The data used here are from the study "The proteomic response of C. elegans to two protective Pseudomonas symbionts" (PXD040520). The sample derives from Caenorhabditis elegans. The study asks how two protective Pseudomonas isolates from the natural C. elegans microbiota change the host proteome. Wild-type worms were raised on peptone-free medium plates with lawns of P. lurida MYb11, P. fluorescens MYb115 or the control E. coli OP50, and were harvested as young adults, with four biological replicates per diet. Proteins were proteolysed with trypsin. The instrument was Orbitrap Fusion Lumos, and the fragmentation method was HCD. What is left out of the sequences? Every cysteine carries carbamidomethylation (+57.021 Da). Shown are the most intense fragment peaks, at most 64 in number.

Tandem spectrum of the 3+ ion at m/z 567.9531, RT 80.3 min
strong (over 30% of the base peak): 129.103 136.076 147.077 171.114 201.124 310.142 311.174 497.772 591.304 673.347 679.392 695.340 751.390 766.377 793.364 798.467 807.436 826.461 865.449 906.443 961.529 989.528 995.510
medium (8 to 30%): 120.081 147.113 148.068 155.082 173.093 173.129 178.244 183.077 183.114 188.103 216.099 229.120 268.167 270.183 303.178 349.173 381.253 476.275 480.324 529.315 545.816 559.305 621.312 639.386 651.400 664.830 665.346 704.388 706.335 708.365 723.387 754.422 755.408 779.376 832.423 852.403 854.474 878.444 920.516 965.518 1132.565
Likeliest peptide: EAGVNVHYQIN[Deamidated]ETVK (prob. 99%)
Elemental formula: C74H116N20O26; Intensity explained: 24%; Bonds covered: 8 of 14; Source protein: Adenosine kinase (adk-1, Q93934); Position in protein: 104-118; Species: Caenorhabditis elegans; Measured neutral mass: 1700.837 Da; Residues the ladder does not order: E1-A2, G3-V4, N5-V6, Y8-Q9, E12-V14
Annotated peaks:
ion	m/z
y1-H2O	129.103
Imm-Y	136.076
y1	147.113
a2	173.093
b2-H2O	183.077
y4	476.275
y5	591.304
y11-NH3++	664.830
y11++	673.347
y6	704.388
y13++	751.390
b8-H2O	852.403
y8	995.510
y9	1132.565